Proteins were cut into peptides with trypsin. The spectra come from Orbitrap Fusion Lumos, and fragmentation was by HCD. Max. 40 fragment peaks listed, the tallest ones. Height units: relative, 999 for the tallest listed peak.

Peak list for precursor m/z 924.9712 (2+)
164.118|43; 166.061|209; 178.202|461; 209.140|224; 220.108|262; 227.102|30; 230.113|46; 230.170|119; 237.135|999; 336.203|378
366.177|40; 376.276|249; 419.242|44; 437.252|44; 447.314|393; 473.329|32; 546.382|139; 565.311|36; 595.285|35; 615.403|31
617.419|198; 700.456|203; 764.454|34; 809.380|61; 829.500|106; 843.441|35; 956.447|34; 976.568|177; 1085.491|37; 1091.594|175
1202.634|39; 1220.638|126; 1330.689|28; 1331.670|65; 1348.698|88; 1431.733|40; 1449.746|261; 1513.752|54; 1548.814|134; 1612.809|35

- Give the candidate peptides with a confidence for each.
  1. VHVTQEDFEM(+15.99)AVAK(+229.16) (99%)

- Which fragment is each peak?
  {"y1": 376.28, "y2": 447.31, "y3": 546.38, "y4": 617.42, "y5": 764.45, "y11": 1513.75, "y12": 1612.81, "b2": 237.14, "b3": 336.20, "b4": 437.25, "b5": 565.31, "b7": 809.38, "b8": 956.45, "b9": 1085.49, "y5-CH4SO": 700.46, "y6-CH4SO": 829.50, "y7-CH4SO": 976.57, "y8-CH4SO": 1091.59, "y9-CH4SO": 1220.64, "y10-CH4SO": 1348.70, "y11-CH4SO": 1449.75, "y12-CH4SO": 1548.81, "b4-H2O": 419.24, "a2": 209.14, "internal-TQ": 230.11, "cleaved tag": 230.17}